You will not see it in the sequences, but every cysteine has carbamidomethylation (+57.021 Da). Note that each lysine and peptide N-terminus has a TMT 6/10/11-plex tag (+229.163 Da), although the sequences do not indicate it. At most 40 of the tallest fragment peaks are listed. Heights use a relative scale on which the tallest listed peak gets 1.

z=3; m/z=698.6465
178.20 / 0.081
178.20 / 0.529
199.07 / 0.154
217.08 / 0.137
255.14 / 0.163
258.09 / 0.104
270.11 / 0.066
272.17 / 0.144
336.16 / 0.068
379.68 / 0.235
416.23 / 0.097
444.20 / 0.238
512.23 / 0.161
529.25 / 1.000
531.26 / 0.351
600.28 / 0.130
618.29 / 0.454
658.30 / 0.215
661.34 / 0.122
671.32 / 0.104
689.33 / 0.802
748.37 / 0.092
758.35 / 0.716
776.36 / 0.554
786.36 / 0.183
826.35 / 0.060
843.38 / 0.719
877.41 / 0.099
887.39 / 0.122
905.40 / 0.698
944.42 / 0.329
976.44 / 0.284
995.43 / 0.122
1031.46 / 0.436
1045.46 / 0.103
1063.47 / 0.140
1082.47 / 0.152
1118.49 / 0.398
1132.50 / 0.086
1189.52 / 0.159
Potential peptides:
1. ADDSASEASSTGQEPCPR	99%
Calculated monoisotopic mass: 2092.9170 Da
Precursor mass error: +0.3 ppm
Share of listed intensity explained: 86%
Backbone bonds with an ion: 14 of 17
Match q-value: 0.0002
Organism: Mus musculus
Precursor neutral mass: 2092.918 Da
Order not fixed by the main ion series: A1-D2, P15-C16, P17-R18
Fragment ions: 199.07 [internal SE-H2O], 217.08 [internal SE], 255.14 [y2-NH3], 258.09 [internal PC], 272.17 [y2], 416.23 [b2], 512.23 [y4-NH3], 529.25 [y4], 531.26 [b3], 600.28 [b4-H2O], 618.29 [b4], 658.30 [y5], 661.34 [a5], 671.32 [b5-H2O], 689.33 [b5], 748.37 [a6], 758.35 [b6-H2O], 776.36 [b6], 786.36 [y6], 826.35 [y7-NH3], 843.38 [y7], 877.41 [a7], 887.39 [b7-H2O], 905.40 [b7], 944.42 [y8], 976.44 [b8], 1031.46 [y9], 1045.46 [b9-H2O], 1063.47 [b9], 1118.49 [y10], 1132.50 [b10-H2O], 1189.52 [y11]

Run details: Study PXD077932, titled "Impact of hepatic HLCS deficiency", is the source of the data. The sample originates from Mus musculus. Sample conditions: run type: fraction series; material: liver; genotype: Hlcs floxed; time: 24 h fasted; tmt mix: eGFP-injected control and iCre-injected Hlcs liver knockout; fraction: 11. Enzyme used for proteolysis: trypsin. Instrument and fragmentation method: Orbitrap Fusion Lumos, HCD.